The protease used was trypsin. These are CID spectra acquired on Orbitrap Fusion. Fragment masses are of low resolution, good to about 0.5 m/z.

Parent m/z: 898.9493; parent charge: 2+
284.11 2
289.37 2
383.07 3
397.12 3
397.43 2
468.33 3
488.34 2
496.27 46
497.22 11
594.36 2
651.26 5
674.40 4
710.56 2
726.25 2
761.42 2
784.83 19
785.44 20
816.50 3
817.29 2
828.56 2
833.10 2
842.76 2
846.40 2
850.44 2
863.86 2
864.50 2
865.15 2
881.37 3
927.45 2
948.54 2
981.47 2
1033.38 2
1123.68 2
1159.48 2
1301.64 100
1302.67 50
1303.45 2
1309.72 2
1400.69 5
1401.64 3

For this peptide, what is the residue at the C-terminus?
Lysine, symbol K.

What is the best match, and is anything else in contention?
LDPAVPEQMAAWAQAAK (0.99)

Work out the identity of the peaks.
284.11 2 ?
289.37 2 ?
383.07 3 ?
397.12 3 b4
397.43 2 ?
468.33 3 a5
488.34 2 y5
496.27 46 b5
497.22 11 b5 13C
594.36 2 ?
651.26 5 y12^2
674.40 4 y6
710.56 2 ?
726.25 2 ?
761.42 2 ?
784.83 19 y15^2
785.44 20 ?
816.50 3 y8
817.29 2 ?
828.56 2 ?
833.10 2 ?
842.76 2 ?
846.40 2 ?
850.44 2 b8
863.86 2 ?
864.50 2 ?
865.15 2 ?
881.37 3 ?
927.45 2 ?
948.54 2 ?
981.47 2 b9
1033.38 2 ?
1123.68 2 ?
1159.48 2 ?
1301.64 100 y12
1302.67 50 y12 13C
1303.45 2 ?
1309.72 2 b12
1400.69 5 y13
1401.64 3 y13 13C

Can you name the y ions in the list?
y5, y6, y8, y12, y13 and y15.